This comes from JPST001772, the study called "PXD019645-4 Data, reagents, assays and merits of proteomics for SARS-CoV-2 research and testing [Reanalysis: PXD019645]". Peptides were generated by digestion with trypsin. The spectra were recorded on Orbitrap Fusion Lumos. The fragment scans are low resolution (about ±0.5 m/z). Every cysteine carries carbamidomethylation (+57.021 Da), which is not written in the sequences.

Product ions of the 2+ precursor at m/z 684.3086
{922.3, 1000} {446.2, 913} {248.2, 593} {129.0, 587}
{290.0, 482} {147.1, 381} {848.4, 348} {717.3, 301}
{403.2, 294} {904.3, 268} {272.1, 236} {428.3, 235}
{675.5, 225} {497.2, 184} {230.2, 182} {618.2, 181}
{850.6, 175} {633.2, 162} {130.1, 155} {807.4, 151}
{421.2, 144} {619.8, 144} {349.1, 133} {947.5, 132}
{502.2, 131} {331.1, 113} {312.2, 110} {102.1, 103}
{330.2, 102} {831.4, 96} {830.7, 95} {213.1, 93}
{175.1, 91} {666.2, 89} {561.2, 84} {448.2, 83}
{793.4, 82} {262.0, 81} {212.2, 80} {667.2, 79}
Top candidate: ECMVMRDPTTK [very high]
Modified residues: only the fixed ones
Chemical formula: C54H94N16O19S3
Calculated mass: 1366.6043 Da
Precursor error: -1.2 ppm
Share of listed intensity explained: 80%
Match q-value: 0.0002
Order not fixed by the main ion series: none
What each peak is:
y1: 147.1
y2: 248.2
y3: 349.1
y4: 446.2
y5: 561.2
y6: 717.3
y7: 848.4
y8: 947.5
y10++: 619.8
b2: 290.0
b3: 421.2
b6: 807.4
b7: 922.3
y1-H2O: 129.0
y2-H2O: 230.2
y3-H2O: 331.1
y7-NH3: 831.4
b3-H2O: 403.2
b4-H2O: 502.2
b5-H2O: 633.2
b7-H2O: 904.3
a1: 102.1
a2: 262.0
b2-H2O or y5-H2O++: 272.1
precursor-H2O++: 675.5